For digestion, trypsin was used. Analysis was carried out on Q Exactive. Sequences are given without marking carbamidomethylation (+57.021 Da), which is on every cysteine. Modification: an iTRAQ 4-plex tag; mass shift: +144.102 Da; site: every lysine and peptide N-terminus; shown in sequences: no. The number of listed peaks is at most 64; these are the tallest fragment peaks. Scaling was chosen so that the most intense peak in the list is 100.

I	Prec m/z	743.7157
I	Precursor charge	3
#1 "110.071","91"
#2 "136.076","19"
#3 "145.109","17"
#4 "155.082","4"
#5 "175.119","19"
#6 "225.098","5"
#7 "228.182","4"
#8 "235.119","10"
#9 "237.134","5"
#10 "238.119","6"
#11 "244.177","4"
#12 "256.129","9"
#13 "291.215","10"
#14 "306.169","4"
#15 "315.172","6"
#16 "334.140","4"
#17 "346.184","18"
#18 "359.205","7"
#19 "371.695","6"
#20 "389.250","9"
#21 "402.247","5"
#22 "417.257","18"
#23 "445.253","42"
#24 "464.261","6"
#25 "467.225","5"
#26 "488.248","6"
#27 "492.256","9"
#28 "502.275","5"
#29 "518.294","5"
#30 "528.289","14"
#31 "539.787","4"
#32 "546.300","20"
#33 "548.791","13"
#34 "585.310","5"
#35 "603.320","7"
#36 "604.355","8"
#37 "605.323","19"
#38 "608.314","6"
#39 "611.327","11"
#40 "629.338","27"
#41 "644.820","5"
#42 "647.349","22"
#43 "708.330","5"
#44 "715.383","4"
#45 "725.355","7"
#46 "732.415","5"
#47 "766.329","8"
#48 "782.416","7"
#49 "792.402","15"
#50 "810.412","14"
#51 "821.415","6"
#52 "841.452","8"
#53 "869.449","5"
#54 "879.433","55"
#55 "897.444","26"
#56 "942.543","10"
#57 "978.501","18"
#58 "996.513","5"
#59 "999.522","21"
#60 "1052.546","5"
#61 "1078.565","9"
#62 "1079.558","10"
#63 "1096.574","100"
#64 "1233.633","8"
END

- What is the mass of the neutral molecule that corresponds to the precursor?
  Neutral mass: 2228.125 Da; formula: (m/z − 1.00728) × 3.

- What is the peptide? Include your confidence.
  GSGVTTYSVHPGTVHSELTR
Confidence in the match: 0.99

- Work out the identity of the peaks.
  - 110.071: immonium H
- 136.076: immonium Y
- 145.109: whole tag
- 155.082: int PG
- 175.119: y1
- 225.098: int HS
- 235.119: int HP
- 237.134: int VH
- 238.119: int PGT-H2O
- 256.129: int PGT
- 346.184: b3
- 371.695: y6++
- 389.250: y3
- 417.257: a4
- 445.253: b4
- 467.225: int HSEL
- 492.256: int PGTVH
- 518.294: y4
- 528.289: b5-H2O
- 539.787: y10-H2O++
- 546.300: b5
- 548.791: y10++
- 605.323: y5
- 608.314: y11-H2O++
- 629.338: b6-H2O
- 647.349: b6
- 725.355: y6-NH3
- 782.416: a7
- 792.402: b7-H2O
- 810.412: b7
- 841.452: y7
- 869.449: a8
- 879.433: b8-H2O
- 897.444: b8
- 978.501: b9-H2O
- 996.513: b9
- 999.522: y9
- 1078.565: y10-H2O
- 1079.558: y10-NH3
- 1096.574: y10
- 1233.633: y11

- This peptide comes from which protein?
  Retinol dehydrogenase 11 (Rdh11, Q9QYF1), residues 219 to 238 (not unique: other genes encoding it, 1).

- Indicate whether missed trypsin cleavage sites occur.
  Zero.

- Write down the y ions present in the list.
  y1, y3, y4, y5, y6, y7, y9, y10 and y11.